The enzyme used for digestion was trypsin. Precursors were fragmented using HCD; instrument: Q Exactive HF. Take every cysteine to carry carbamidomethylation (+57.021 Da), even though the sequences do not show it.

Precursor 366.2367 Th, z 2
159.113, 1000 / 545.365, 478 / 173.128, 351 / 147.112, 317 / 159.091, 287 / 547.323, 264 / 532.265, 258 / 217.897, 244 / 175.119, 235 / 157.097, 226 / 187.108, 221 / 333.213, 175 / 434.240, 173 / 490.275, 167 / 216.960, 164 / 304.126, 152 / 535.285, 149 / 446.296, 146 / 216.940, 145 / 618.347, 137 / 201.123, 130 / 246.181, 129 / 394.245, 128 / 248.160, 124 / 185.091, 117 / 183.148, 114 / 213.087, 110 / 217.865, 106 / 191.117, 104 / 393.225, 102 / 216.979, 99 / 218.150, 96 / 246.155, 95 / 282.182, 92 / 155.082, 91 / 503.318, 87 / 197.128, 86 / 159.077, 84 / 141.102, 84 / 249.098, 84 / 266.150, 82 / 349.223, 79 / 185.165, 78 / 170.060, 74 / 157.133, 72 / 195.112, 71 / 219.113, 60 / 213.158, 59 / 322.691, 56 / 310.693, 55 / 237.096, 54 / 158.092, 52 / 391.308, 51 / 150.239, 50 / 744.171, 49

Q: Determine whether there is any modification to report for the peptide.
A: No, none to report.

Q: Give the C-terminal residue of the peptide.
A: K (lysine).

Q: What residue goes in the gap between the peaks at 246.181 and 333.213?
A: Gap: 87.032 | Match: serine (S) | Residue mass: 87.032

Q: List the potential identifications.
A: SVVISVK
Certainty: strong, 95%
Close rivals: none found

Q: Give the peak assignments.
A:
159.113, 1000 a2 / 545.365, 478 y5 / 173.128, 351 ? / 147.112, 317 y1 / 159.091, 287 ? / 547.323, 264 ? / 532.265, 258 ? / 217.897, 244 ? / 175.119, 235 ? / 157.097, 226 ? / 187.108, 221 b2 / 333.213, 175 y3 / 434.240, 173 ? / 490.275, 167 ? / 216.960, 164 ? / 304.126, 152 ? / 535.285, 149 ? / 446.296, 146 y4 / 216.940, 145 ? / 618.347, 137 ? / 201.123, 130 ? / 246.181, 129 y2 / 394.245, 128 ? / 248.160, 124 ? / 185.091, 117 ? / 183.148, 114 ? / 213.087, 110 ? / 217.865, 106 ? / 191.117, 104 ? / 393.225, 102 ? / 216.979, 99 ? / 218.150, 96 ? / 246.155, 95 ? / 282.182, 92 ? / 155.082, 91 ? / 503.318, 87 ? / 197.128, 86 ? / 159.077, 84 ? / 141.102, 84 ? / 249.098, 84 ? / 266.150, 82 ? / 349.223, 79 ? / 185.165, 78 ? / 170.060, 74 ? / 157.133, 72 ? / 195.112, 71 ? / 219.113, 60 ? / 213.158, 59 ? / 322.691, 56 ? / 310.693, 55 ? / 237.096, 54 ? / 158.092, 52 ? / 391.308, 51 ? / 150.239, 50 ? / 744.171, 49 ?

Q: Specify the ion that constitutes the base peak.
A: m/z 159.113 is due to a2, that is, the first 2 residues (SV), charge 1+, minus CO.

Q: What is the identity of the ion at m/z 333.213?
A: m/z 333.213 is assigned as y3, that is, the last 3 residues (SVK), charge 1+.

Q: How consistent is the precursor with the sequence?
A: Theoretical m/z = 366.2367, thus error = -0.1 ppm.

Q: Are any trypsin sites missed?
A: No missed sites.